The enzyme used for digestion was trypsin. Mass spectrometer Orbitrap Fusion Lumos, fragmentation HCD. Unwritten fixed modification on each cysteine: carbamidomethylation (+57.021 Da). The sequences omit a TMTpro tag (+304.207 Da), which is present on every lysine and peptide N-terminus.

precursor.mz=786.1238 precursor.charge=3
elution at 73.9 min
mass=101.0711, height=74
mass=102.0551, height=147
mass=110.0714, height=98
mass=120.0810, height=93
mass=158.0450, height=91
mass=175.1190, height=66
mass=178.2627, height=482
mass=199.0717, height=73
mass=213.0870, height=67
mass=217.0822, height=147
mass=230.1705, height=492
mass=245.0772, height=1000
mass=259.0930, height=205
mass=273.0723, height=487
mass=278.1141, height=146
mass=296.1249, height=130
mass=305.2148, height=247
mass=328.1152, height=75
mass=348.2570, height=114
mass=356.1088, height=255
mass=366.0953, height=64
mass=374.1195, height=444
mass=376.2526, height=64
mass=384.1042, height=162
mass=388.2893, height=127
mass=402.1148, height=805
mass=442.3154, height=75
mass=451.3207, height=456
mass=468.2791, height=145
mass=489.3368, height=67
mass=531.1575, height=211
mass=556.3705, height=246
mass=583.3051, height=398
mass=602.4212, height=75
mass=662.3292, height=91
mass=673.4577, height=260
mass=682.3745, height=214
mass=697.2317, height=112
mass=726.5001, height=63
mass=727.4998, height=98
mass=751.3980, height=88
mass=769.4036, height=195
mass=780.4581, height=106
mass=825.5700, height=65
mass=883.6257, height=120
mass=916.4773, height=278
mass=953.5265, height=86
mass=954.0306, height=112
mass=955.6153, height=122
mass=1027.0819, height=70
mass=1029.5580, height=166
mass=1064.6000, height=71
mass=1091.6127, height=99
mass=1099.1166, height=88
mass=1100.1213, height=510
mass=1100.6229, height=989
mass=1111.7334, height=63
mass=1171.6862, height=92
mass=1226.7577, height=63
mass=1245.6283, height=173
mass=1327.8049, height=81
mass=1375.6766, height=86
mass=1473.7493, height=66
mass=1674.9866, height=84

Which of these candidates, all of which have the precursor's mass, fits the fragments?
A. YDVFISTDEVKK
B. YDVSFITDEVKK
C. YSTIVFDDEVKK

Selected: B, YDVSFITDEVKK. Matched ions (b and y): 15 for A, 17 for B and 10 for C.

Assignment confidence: 99%
Peaks accounted for:
Imm-E: 102.0551
Imm-F: 120.0810
whole tag: 305.2148
y2(2+): 442.3154
y1: 451.3207
b1: 468.2791
y4(2+): 556.3705
b2: 583.3051
b3: 682.3745
b4-H2O: 751.3980
b4: 769.4036
p-NH3(3+): 780.4581
y2: 883.6257
b5: 916.4773
b11(2+): 953.5265
b11(2+)+i: 954.0306
b6: 1029.5580
y4: 1111.7334
y5: 1226.7577
b8: 1245.6283
y6: 1327.8049
b10: 1473.7493
y9: 1674.9866